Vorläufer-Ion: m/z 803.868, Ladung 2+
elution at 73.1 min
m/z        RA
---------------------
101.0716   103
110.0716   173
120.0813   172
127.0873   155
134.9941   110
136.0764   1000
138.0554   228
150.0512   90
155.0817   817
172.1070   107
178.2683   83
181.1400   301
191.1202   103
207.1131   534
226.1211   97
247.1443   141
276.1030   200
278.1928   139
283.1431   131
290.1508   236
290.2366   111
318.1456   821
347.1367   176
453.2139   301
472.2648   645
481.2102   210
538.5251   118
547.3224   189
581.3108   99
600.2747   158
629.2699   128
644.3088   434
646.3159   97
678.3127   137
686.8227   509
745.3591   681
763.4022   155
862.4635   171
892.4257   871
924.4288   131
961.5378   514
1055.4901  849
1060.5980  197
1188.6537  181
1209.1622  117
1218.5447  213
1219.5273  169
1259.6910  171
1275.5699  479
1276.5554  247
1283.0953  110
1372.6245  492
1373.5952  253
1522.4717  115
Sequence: AYPGYYFTGDGAYR[+6.0201] 0.99
PTMs: a heavy SILAC label on R14
Elemental formula: C70[13C]6H97N17O22
Calculated mass: 1605.7195 Da
Intensity explained: 61%
Bond coverage: 9 of 13
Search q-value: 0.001
Protein: Acetyl-coenzyme A synthetase 2-like, mitochondrial (ACSS1, Q9NUB1)
Position in protein: 524-537
Taxon: Homo sapiens
Neutral mass: 1605.721 Da
Interpreted peaks:
* 120.0813 = F immonium
* 127.0873 = int(PG-28)
* 136.0764 = Y immonium
* 155.0817 = int(PG)
* 181.1400 = y1
* 207.1131 = a2
* 318.1456 = int(YPG)
* 472.2648 = y4
* 481.2102 = int(YPGY)
* 644.3088 = y6
* 678.3127 = y12-17^2
* 686.8227 = y12^2
* 745.3591 = y7
* 892.4257 = y8
* 1055.4901 = y9
* 1218.5447 = y10
* 1275.5699 = y11
* 1372.6245 = y12

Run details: organism=Homo sapiens. The sample: strain: SNU-16; material: cells; health: stomach cancer; fraction: fraction 6. Digested with trypsin. The fragmentation method was HCD, and the measurements were made on Q Exactive.